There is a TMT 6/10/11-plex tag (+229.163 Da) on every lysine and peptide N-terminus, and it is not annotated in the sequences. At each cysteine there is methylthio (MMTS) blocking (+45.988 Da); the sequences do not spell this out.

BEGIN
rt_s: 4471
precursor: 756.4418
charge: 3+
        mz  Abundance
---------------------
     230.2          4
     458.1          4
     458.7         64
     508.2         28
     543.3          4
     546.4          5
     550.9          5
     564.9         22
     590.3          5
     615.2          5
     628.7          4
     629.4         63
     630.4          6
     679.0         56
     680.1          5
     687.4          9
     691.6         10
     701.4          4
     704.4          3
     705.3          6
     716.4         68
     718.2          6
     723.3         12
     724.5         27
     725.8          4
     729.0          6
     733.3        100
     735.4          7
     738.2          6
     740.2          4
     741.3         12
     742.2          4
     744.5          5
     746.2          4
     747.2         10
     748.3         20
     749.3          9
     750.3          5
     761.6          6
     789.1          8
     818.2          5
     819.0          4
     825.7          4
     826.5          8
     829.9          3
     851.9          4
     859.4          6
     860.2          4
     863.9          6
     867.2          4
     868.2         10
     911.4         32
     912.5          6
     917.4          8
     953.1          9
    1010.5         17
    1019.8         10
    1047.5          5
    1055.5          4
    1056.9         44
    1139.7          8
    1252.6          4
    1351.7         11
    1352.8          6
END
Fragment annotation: 458.7 b4(2+) | 629.4 b7(2+) | 679.0 b8(2+) | 911.4 y9 | 508.2 b5(2+) | 564.9 b6(2+) | 748.3 y8 | 1010.5 y10 | 1351.7 y13 | 691.6 y7 | 868.2 b12(2+) | 749.3 y8+i | 953.1 b14(2+) | 789.1 b10(2+) | 1139.7 y11 | 917.4 b13(2+) | 1352.8 y13+i | 590.3 y6 | 1252.6 y12
Rank 1: TIKDVLEVYGTGVASTR
Match confidence: 99%
Modified residues: only the fixed ones
Precursor mass error: +4.3 ppm
Bonds covered: 11 of 16
Protein match: Serine palmitoyltransferase 3 (SPTLC3, Q9NUV7)
Residues: 183-199
Taxon: Homo sapiens

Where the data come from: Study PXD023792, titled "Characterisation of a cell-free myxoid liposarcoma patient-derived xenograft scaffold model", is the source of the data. Material from Homo sapiens was analysed. Cleavage enzyme: trypsin. Tandem mass spectra were obtained on Orbitrap Fusion by means of CID fragmentation. Low-resolution MS/MS; allow 0.5 m/z on fragment masses.